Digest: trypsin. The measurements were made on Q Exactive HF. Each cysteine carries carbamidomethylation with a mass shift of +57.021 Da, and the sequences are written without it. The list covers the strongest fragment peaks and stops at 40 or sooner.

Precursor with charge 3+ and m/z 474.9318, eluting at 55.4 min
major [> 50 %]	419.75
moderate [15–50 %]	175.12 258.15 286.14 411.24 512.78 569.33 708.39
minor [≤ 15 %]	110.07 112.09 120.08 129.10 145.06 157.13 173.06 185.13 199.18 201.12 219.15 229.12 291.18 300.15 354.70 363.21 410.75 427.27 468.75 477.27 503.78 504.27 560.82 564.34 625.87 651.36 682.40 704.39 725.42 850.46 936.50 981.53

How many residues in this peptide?
Number of residues: 13.

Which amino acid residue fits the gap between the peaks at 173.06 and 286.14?
A gap of 113.08 fits leucine or isoleucine (L/I), residue mass 113.08.

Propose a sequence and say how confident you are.
DGIIADLGSHLRR
Chance of being right: 99%

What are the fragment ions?
immonium H at 110.07, immonium R-NH3 at 112.09, a2 at 145.06, internal IA-CO at 157.13, b2 at 173.06, y1 at 175.12, internal IA at 185.13, internal DL-CO at 201.12, internal DL at 229.12, a3 at 258.15, b3 at 286.14, y4^2 at 291.18, internal IAD at 300.15, y6-NH3^2 at 354.70, y6^2 at 363.21, y7-H2O^2 at 410.75, y7-NH3^2 at 411.24, y7^2 at 419.75, y3-NH3 at 427.27, y8-NH3^2 at 468.75, y8^2 at 477.27, y9-H2O^2 at 503.78, y9-NH3^2 at 504.27, y9^2 at 512.78, y10-NH3^2 at 560.82, y4-NH3 at 564.34, y10^2 at 569.33, y11^2 at 625.87, y5-NH3 at 651.36, y6-NH3 at 708.39, y6 at 725.42, y8-NH3 at 936.50

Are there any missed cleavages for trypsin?
The peptide has 1, after R12.

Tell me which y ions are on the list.
y1, y4, y6, y7, y8, y9, y10 and y11.

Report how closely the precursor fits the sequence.
A theoretical m/z of 474.9319 puts the error at -0.2 ppm.